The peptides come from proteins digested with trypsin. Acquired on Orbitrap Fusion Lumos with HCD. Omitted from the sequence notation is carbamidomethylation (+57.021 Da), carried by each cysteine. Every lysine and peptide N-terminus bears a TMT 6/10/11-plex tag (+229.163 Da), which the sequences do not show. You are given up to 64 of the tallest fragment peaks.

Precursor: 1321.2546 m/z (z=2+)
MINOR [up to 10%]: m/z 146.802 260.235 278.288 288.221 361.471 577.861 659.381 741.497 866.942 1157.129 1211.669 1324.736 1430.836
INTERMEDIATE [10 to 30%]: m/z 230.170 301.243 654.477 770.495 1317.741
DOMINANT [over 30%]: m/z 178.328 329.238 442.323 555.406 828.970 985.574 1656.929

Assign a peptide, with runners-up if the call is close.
{"VLIVSEDPELPYMRPPLSK": "99%"}

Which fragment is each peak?
230.170 tag ion; 301.243 a1; 329.238 b1; 442.323 b2; 555.406 b3; 654.477 b4; 659.381 y9(2+); 741.497 b5; 770.495 y5; 828.970 y12(2+); 985.574 b7; 1157.129 y18(2+); 1211.669 b9; 1317.741 y9; 1324.736 b10; 1430.836 y10; 1656.929 y12

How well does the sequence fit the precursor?
Theory gives m/z 1321.2556; the error is then -0.8 ppm.